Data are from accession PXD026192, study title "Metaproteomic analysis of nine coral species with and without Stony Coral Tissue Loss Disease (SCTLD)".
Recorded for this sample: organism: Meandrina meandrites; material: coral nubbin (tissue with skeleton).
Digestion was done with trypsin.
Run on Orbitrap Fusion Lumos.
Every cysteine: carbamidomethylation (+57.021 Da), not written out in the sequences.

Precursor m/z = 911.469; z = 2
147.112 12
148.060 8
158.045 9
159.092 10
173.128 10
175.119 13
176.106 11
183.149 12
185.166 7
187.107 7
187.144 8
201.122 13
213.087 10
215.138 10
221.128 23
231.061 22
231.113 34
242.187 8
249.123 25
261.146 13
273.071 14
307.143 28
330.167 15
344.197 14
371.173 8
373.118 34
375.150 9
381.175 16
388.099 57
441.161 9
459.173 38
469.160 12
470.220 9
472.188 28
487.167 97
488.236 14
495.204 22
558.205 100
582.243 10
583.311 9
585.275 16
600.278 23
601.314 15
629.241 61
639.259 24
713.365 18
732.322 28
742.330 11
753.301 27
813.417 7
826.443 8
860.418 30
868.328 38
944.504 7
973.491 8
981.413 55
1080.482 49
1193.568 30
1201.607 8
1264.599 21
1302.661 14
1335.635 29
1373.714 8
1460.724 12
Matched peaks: {"y1+": 148.060, "a2+": 221.128, "b2-H2O+": 231.113, "b2+": 249.123, "y2+": 261.146, "b3-H2O+": 344.197, "y10++": 601.314, "y6+": 732.322, "y7+": 860.418, "b9-H2O+": 944.504, "y8+": 973.491, "y10+": 1201.607, "y11+": 1302.661, "y12+": 1373.714, "y13+": 1460.724}
Ranking:
  FTLSATDLLKPDCVLE (confidence 0.99)
Mods: only the fixed ones | Calculated mass: 1820.9230 Da | Intensity explained: 18% | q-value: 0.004 | Measured neutral mass: 1820.923 Da | Order not shown by the fragments: F1-T2, D7-L8, P11-V14